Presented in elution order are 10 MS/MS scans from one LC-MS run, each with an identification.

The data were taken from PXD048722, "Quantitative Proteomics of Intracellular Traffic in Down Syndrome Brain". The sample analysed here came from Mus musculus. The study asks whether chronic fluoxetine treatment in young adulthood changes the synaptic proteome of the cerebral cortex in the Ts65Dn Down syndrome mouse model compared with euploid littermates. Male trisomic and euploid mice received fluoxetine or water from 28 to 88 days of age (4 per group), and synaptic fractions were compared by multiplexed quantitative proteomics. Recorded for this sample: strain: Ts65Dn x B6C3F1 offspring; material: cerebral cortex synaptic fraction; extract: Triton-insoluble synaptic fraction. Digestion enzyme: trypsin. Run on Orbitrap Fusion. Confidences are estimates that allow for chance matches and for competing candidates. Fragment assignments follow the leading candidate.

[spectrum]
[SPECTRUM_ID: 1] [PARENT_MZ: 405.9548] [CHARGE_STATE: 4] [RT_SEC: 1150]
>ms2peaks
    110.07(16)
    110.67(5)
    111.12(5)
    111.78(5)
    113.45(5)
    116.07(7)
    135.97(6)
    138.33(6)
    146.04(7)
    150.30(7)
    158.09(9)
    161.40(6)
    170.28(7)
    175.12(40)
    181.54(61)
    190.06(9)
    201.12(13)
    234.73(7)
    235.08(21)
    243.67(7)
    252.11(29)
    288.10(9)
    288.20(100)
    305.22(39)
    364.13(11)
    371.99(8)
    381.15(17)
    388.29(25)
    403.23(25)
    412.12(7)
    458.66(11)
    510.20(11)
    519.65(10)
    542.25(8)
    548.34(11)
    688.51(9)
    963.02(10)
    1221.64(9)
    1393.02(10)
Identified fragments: y_1 +R = 175.12; y_2 +L = 288.20; y_3 +D = 403.23; b_2 +NH = 252.11; b_3 +E = 381.15; b_4 +E = 510.20; y_1-17 = 158.09; b_2-17 = 235.08; b_3-17 = 364.13; K[+304.2071]D internal = 548.34; H immonium = 110.07; cleaved tag = 305.22
Leading candidate: NHEEEM[+15.9949]K[+304.2071]DLR
Match confidence: 0.99
Next best: none
Molecular formula: C60[13C]7H110N18[15N]2O24S | Share of listed intensity explained: 54% | Organism: Homo sapiens

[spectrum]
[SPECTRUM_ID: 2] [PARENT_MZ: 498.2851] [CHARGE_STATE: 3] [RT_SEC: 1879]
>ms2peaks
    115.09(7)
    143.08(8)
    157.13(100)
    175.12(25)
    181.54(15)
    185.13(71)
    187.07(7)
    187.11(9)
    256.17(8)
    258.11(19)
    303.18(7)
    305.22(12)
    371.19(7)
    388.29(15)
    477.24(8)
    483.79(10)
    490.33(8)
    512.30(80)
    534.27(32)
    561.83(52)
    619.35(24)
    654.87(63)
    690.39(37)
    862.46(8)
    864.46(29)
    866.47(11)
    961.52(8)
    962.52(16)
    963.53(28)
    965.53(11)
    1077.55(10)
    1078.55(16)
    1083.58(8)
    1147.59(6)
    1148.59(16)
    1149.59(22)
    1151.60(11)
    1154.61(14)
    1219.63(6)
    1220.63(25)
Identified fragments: y_1 +R = 175.12; y_2 +Q = 303.18; y_4 +SS = 477.24; y_5 +G = 534.27; y_6(2+) +K[+304.2071] = 483.79; y_7(2+) +G = 512.30; y_8(2+) +V = 561.83; y_9(2+) +D = 619.35; y_10(2+) +A = 654.87; y_11(2+) +A = 690.39; b_2 +LA = 185.13; b_3 +A = 256.17; b_4 +D = 371.19; a_2 = 157.13; AA-28 internal = 115.09; AA internal = 143.08; AD internal = 187.07; AAD internal = 258.11; GK[+304.2071] internal = 490.33; cleaved tag = 305.22
Leading candidate: LAADVGK[+304.2071]GSSQR
Match confidence: 0.99
Next best: none
Molecular formula: C56[13C]7H110N18[15N]2O21 | Share of listed intensity explained: 67% | Organism: Mus musculus

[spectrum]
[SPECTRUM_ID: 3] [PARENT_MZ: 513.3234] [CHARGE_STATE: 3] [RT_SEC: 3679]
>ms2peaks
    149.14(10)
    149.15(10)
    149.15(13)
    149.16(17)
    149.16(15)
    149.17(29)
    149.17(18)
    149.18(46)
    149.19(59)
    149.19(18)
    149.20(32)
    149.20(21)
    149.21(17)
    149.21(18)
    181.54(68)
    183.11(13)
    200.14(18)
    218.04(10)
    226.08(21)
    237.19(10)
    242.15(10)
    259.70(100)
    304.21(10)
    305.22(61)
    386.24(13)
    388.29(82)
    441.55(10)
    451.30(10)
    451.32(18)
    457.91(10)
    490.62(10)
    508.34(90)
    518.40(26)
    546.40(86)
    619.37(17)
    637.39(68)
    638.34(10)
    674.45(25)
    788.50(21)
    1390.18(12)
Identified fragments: y_1 +K[+304.2071] = 451.32; y_2 +G = 508.34; y_3 +E = 637.39; b_2 +K[+304.2071]L = 546.40; b_3 +Q = 674.45; b_4 +N = 788.50; b_5(2+) +L = 451.30; y_3-18 = 619.37; b_4-17(2+) = 386.24; a_2 = 518.40; cleaved tag = 305.22
Leading candidate: K[+304.2071]LQNLEGK[+304.2071]
Match confidence: 0.95
Next best: none
Molecular formula: C56[13C]14H122N14[15N]4O19 | Share of listed intensity explained: 38% | Organism: Mus musculus

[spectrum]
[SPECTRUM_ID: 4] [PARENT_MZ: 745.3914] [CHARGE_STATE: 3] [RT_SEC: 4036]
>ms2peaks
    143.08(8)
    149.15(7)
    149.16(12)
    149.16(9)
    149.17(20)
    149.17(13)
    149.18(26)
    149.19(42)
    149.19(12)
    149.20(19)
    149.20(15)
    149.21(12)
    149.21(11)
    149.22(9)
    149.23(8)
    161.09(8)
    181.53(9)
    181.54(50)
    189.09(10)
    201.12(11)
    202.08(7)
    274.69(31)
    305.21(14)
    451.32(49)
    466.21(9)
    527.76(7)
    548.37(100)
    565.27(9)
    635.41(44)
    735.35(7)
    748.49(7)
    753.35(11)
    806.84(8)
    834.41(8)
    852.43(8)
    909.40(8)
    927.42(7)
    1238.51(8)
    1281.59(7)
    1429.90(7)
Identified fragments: y_1 +K[+304.2071] = 451.32; y_2 +P = 548.37; y_2(2+) = 274.69; y_3 +S = 635.41; y_4 +L = 748.49; b_2 +ST = 189.09; b_8 = 753.35; b_10 +SS = 927.42; b_8-18 = 735.35; b_10-18 = 909.40; a_2 = 161.09; SL internal = 201.12; NS internal = 202.08; PSHGS internal = 466.21; PSHGSV internal = 565.27; cleaved tag = 305.21
Leading candidate: STPSHGSVSSLNSTGSLSPK[+304.2071]
Match confidence: 0.90
Next best: none
Molecular formula: C87[13C]7H157N25[15N]2O35 | Share of listed intensity explained: 50% | Organism: Mus musculus

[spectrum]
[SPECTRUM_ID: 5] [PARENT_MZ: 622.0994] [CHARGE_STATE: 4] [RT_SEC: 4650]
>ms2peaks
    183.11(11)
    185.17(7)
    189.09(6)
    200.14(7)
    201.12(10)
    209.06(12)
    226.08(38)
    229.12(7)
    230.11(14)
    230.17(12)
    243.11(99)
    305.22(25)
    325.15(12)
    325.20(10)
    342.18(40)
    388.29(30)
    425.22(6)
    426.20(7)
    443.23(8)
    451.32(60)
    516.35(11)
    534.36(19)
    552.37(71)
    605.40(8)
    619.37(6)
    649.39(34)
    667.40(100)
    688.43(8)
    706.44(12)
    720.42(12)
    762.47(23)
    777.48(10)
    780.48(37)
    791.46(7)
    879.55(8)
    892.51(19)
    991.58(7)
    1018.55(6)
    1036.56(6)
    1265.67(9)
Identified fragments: y_1 +K[+304.2071] = 451.32; y_2 +T = 552.37; y_3 +D = 667.40; y_4 +I = 780.48; y_5 +V = 879.55; b_2 +NQ = 243.11; b_3 +V = 342.18; b_4 +T = 443.23; y_2-18 = 534.36; y_3-18 = 649.39; y_3-18(2+) = 325.20; y_4-18 = 762.47; b_2-17 = 226.08; b_3-17 = 325.15; b_4-18 = 425.22; b_4-17 = 426.20; VT-18 internal = 183.11; ST internal = 189.09; VT internal = 201.12; ID internal = 229.12; TQ internal = 230.11; ATK[+304.2071] internal = 605.40; K[+304.2071]AD internal = 619.37; TATK[+304.2071] internal = 706.44; TK[+304.2071]AD internal = 720.42; cleaved tag = 305.22
Leading candidate: NQVTATK[+304.2071]ADGSTQVIDTK[+304.2071]
Match confidence: 0.90
Next best: none
Molecular formula: C93[13C]14H183N25[15N]4O37 | Share of listed intensity explained: 82% | Organism: Mus musculus

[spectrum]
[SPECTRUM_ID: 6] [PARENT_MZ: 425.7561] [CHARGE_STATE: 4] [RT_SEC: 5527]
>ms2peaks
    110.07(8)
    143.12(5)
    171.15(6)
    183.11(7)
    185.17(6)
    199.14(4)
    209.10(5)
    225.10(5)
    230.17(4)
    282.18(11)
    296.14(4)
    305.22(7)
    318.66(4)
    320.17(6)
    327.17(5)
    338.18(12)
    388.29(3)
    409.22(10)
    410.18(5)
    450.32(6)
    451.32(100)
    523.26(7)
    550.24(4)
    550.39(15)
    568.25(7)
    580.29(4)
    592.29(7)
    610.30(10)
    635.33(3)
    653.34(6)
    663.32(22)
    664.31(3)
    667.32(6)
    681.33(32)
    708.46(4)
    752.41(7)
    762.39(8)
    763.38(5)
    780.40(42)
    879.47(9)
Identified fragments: y_1 +K[+304.2071] = 451.32; y_2 +V = 550.39; y_4 +SA = 708.46; b_3 +LSH = 338.18; b_4 +A = 409.22; b_5 +N = 523.26; b_6 +S = 610.30; b_7 +A = 681.33; b_8 +V = 780.40; b_9 +V = 879.47; b_2-18 = 183.11; b_3-18 = 320.17; b_6-18 = 592.29; b_7-18 = 663.32; b_7-17 = 664.31; b_8-18 = 762.39; b_8-17 = 763.38; a_7 = 653.34; a_8 = 752.41; VV-28 internal = 171.15; VV internal = 199.14; HA internal = 209.10; SH internal = 225.10; SHA internal = 296.14; SHAN internal = 410.18; H immonium = 110.07; cleaved tag = 305.22
Leading candidate: LSHANSAVVLSAVK[+304.2071]
Match confidence: 0.99
Next best: none
Molecular formula: C69[13C]7H131N19[15N]2O22 | Share of listed intensity explained: 84%

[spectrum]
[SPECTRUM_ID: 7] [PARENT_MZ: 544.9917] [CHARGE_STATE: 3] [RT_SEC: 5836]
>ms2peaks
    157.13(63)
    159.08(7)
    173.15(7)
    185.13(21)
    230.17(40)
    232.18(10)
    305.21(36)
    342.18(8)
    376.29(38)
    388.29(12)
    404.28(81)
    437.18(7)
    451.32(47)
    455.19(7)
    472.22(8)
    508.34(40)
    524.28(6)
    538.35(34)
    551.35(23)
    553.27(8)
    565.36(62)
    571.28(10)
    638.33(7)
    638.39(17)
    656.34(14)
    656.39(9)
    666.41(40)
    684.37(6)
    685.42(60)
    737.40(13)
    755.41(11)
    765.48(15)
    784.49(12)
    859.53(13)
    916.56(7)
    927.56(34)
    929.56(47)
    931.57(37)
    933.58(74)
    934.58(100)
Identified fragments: y_1 +K[+304.2071] = 451.32; y_2 +G = 508.34; y_3 +G = 565.36; y_4 +T = 666.41; y_5 +V = 765.48; b_2 +AI = 185.13; b_8 = 656.34; b_9 +V = 755.41; b_7-18 = 524.28; b_8-18 = 638.33; b_9-18 = 737.40; a_2 = 157.13; GANV internal = 342.18; cleaved tag = 305.21
Leading candidate: AIAGTGANVIVTGGK[+304.2071]
Match confidence: 0.99
Next best: none
Molecular formula: C65[13C]7H126N18[15N]2O22 | Share of listed intensity explained: 35%

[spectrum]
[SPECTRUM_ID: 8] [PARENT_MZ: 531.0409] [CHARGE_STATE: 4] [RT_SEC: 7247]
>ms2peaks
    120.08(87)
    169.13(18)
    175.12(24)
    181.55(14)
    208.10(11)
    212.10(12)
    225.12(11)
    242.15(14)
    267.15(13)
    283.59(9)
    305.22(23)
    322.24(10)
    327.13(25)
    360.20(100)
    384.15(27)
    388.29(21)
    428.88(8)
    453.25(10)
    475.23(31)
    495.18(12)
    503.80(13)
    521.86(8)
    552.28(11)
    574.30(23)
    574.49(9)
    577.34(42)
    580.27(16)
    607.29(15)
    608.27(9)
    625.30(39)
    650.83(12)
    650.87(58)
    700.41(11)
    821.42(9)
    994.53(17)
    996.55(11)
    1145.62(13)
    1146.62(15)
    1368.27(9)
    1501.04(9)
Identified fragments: y_1 +R = 175.12; y_3 +GQ = 360.20; y_4 +D = 475.23; y_5 +V = 574.30; y_6(2+) +K[+304.2071] = 503.80; y_7(2+) +F = 577.34; y_8(2+) +F = 650.87; y_9(2+) +V = 700.41; b_2 +IQ = 242.15; b_4 +PN = 453.25; b_6 +DG = 625.30; b_8 +PV = 821.42; b_2-17 = 225.12; b_6-18 = 607.29; b_6-17 = 608.27; PN internal = 212.10; PND internal = 327.13; PNDG internal = 384.15; PNDGPV internal = 580.27; F immonium = 120.08; cleaved tag = 305.22
Leading candidate: IQPNDGPVFFK[+304.2071]VDGQR
Match confidence: 0.99
Next best: none
Molecular formula: C90[13C]7H150N24[15N]2O27 | Share of listed intensity explained: 72% | Organism: Mus musculus

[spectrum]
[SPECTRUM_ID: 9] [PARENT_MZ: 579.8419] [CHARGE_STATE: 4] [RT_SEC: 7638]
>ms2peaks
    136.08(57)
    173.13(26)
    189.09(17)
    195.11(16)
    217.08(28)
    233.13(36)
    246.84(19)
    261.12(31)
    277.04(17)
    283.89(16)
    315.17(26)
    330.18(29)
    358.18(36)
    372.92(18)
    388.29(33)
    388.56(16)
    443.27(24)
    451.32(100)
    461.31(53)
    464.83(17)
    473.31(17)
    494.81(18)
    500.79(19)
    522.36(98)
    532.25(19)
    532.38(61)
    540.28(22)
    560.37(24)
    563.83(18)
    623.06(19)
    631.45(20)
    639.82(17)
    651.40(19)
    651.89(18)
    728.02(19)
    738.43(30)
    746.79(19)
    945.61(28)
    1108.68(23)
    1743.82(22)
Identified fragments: y_1 +K[+304.2071] = 451.32; y_2 +A = 522.36; y_3 +E = 651.40; y_4 +S = 738.43; b_2 +VK[+304.2071] = 532.38; b_3 +V = 631.45; b_6 +TVN = 945.61; b_6(2+) = 473.31; b_7 +Y = 1108.68; b_9(2+) +PP = 651.89; SE-28 internal = 189.09; PP internal = 195.11; SE internal = 217.08; YP-28 internal = 233.13; YP internal = 261.12; TVN internal = 315.17; YPP internal = 358.18; Y immonium = 136.08
Leading candidate: VK[+304.2071]VTVNYPPYISEAK[+304.2071]
Match confidence: 0.99
Next best: none
Molecular formula: C96[13C]14H176N20[15N]4O29 | Share of listed intensity explained: 58% | Organism: Mus musculus

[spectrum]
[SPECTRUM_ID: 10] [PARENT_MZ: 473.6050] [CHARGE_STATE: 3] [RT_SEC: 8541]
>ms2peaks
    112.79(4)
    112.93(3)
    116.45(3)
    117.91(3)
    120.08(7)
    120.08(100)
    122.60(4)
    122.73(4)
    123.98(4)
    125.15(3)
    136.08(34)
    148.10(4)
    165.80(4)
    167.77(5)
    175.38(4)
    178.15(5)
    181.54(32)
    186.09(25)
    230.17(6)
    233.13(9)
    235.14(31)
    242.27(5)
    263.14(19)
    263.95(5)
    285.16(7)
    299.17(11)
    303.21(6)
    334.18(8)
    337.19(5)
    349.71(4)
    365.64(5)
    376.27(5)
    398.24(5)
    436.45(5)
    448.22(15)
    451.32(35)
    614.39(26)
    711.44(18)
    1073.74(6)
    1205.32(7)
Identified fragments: y_1 +K[+304.2071] = 451.32; y_2 +Y = 614.39; y_3 +P = 711.44; b_2 +YV = 263.14; b_3 +A = 334.18; b_4 +N = 448.22; a_2 = 235.14; AN internal = 186.09; VAN internal = 285.16; ANL internal = 299.17; VANL internal = 398.24; F immonium = 120.08; Y immonium = 136.08
Leading candidate: YVANLFPYK[+304.2071]
Match confidence: 0.99
Next best: none
Molecular formula: C64[13C]7H104N12[15N]2O16 | Share of listed intensity explained: 68% | Organism: Mus musculus